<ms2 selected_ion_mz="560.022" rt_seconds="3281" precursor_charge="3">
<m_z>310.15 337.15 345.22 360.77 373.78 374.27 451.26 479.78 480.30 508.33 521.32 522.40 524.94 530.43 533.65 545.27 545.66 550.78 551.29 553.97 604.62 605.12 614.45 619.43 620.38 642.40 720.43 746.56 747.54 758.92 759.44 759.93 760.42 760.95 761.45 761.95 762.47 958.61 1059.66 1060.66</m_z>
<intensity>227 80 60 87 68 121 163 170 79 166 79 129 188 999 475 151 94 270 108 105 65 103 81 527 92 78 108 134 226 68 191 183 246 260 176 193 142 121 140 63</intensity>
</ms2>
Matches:
- (tmtpro)-RVEVAVTPAK(tmtpro) | 0.99
Modified residues: a TMTpro tag on the N-terminus and a TMTpro tag on K10; Theoretical neutral mass: 1677.0434 Da; Matched intensity: 40%; Protein match: Maltodextrin glucosidase (KY5_1495c, A0A291Q4T6); Neutral mass: 1677.044 Da; Order taken from the database: R1-E3, V4-V6
Fragment matches: b(7)++ at 530.43; y(3) at 619.43; b(6)++ at 479.78; y(1) at 451.26; b(7) at 1059.66; y(2) at 522.40; b(6) at 958.61; y(4) at 720.43; y(3) isotope at 620.38; y(4)++ at 360.77; b(9)++ at 614.45; b(7)-H2O++ at 521.32; b(7) isotope at 1060.66; b(3)++ at 345.22

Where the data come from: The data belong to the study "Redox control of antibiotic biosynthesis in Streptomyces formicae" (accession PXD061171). The sample was taken from Streptomyces formicae. Proteolysis was carried out with trypsin. Acquisition details: instrument Orbitrap Eclipse, fragmentation CID. Low-resolution MS/MS; allow 0.5 m/z on fragment masses.